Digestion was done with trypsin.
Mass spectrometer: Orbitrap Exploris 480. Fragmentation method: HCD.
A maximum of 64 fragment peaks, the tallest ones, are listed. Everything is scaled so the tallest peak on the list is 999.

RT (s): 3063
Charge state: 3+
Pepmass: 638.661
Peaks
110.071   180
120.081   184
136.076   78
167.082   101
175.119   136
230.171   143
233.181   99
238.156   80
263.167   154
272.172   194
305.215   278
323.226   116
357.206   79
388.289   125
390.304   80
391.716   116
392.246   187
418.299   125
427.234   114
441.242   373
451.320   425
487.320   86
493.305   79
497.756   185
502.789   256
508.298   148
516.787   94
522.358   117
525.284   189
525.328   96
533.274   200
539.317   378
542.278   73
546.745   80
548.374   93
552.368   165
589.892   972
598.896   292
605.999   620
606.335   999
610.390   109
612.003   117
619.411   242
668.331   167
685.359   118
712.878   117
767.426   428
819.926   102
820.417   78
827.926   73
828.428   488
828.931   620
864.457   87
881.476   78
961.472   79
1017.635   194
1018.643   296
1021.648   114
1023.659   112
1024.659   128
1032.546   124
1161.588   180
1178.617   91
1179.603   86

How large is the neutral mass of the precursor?
The m/z less the proton mass (1.00728), all multiplied by 3, is 1912.961 Da.

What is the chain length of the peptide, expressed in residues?
Its length is 13 residues.

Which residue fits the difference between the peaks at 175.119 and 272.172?
Observed 97.053, residue mass 97.053, matched to proline (P).

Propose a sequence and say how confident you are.
* [TMTpro]-SFVEVS[Phospho]PVC[Carbamidomethyl]PRPR - high, 99%

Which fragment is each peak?
| m/z | ion |
|---|---|
| 175.119 | y1 |
| 272.172 | y2 |
| 525.328 | y4 |
| 263.167 | y4++ |
| 685.359 | y5 |
| 881.476 | y7 |
| 441.242 | y7++ |
| 392.246 | b1 |
| 539.317 | b2 |
| 767.426 | b4 |
| 508.298 | y4-NH3 |
| 668.331 | y5-NH3 |
| 864.457 | y7-NH3 |
| 525.284 | y9-H3PO4++ |
| 1178.617 | y10-H3PO4 |
| 712.878 | y12-H3PO4++ |
| 610.390 | a3 |
| 605.999 | prec-H3PO4+++ |
| 120.081 | Imm-F |
| 305.215 | tag ion |
| 606.335 | prec-H3PO4+++ isotope |

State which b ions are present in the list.
b1, b2 and b4.

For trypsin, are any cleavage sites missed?
Count: 0.

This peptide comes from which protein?
Semaphorin-4B (SEMA4B, Q9NPR2), residues 813 to 825.